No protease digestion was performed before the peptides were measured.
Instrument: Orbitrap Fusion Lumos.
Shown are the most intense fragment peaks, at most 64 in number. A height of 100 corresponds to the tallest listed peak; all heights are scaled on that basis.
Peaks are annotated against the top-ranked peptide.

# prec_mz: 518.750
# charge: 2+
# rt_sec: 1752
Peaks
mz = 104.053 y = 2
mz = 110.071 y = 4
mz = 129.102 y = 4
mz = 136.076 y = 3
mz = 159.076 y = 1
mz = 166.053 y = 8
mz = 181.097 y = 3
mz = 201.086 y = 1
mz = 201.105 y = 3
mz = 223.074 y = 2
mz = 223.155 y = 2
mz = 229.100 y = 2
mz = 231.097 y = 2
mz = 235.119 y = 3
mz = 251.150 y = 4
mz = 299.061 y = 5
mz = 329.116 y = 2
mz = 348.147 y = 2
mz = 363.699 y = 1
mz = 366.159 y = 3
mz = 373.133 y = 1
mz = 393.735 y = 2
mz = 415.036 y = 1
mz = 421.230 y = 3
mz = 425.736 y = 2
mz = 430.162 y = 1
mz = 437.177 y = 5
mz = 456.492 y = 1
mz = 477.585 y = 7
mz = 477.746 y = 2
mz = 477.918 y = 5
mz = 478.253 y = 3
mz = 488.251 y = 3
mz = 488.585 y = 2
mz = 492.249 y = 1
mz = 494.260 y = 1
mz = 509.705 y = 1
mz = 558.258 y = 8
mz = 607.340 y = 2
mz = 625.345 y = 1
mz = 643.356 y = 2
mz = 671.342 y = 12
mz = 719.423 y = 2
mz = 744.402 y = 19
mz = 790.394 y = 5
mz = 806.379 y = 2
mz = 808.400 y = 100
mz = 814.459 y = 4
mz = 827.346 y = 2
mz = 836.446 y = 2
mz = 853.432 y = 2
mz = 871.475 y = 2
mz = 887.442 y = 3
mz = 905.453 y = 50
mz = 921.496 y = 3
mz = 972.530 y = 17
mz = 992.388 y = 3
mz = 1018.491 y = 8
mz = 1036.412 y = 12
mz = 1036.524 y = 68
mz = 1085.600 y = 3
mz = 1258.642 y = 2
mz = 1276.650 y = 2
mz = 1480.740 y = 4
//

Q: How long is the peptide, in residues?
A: The peptide has 8 residues.

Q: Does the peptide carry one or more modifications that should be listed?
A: Affirmative: oxidation on M8.

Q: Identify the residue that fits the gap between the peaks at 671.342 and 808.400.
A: gap=137.058; residue=histidine (H); residue mass=137.059

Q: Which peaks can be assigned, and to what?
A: imm. M (104.053); imm. H (110.071); imm. Y (136.076); y1+ (166.053); a2+ (201.105); internal HI-CO (223.155); b2+ (229.100); internal PH (235.119); internal HI (251.150); y2+ (329.116); b3-H2O+ (348.147); b3+ (366.159); y3+ (430.162); y4-CH4SO+ (494.260); y4+ (558.258); b5+ (607.340); y5+ (671.342); y6-CH4SO+ (744.402); y6-H2O+ (790.394); y6+ (808.400); b7-H2O+ (853.432); y7-H2O+ (887.442); y7+ (905.453)

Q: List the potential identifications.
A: MPHIKTYM[Oxidation] (confidence 0.99)

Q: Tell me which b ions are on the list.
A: b2, b3 and b5.

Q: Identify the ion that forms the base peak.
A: m/z 808.400 corresponds to y6+, i.e. the last 6 residues (HIKTYM), charge 1+.

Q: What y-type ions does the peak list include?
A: y1, y2, y3, y4, y5, y6 and y7.

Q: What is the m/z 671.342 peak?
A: m/z 671.342 is labelled y5+, which refers to the last 5 residues (IKTYM), charge 1+.